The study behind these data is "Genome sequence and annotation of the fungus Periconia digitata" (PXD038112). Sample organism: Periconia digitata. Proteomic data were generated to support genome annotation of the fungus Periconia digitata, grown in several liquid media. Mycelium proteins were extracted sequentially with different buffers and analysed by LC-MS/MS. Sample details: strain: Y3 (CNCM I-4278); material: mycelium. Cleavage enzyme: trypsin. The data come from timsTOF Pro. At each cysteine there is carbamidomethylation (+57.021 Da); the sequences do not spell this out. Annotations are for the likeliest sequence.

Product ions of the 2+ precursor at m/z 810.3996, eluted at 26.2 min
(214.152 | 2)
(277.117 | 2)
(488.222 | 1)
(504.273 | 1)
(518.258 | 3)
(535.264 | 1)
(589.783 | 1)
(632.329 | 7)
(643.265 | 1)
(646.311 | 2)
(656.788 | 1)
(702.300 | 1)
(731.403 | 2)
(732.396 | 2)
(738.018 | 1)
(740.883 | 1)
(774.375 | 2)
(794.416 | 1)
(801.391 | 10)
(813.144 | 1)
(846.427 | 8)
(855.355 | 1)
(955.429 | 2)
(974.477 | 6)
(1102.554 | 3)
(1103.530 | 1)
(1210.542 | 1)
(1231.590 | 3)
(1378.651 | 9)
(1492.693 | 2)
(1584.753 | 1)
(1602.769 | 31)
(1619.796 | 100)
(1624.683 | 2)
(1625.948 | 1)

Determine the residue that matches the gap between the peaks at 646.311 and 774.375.
Observed difference: 128.064. Matching residue: glutamine (Q). Residue mass: 128.059.

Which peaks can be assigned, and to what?
504.273 = y4 | 632.329 = y5 +Q | 731.403 = y6 +V | 846.427 = y7 +D | 974.477 = y8 +Q | 1102.554 = y9 +Q | 1231.590 = y10 +E | 1378.651 = y11 +F | 518.258 = b4 | 646.311 = b5 +Q | 774.375 = b6 +Q | 214.152 = a2 | 801.391 = prec-H2O^2 | 1619.796 = prec

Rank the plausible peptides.
QIFEQQDVQELSR (0.99)

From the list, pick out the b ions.
b4, b5 and b6.

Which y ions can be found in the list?
y4, y5, y6, y7, y8, y9, y10 and y11.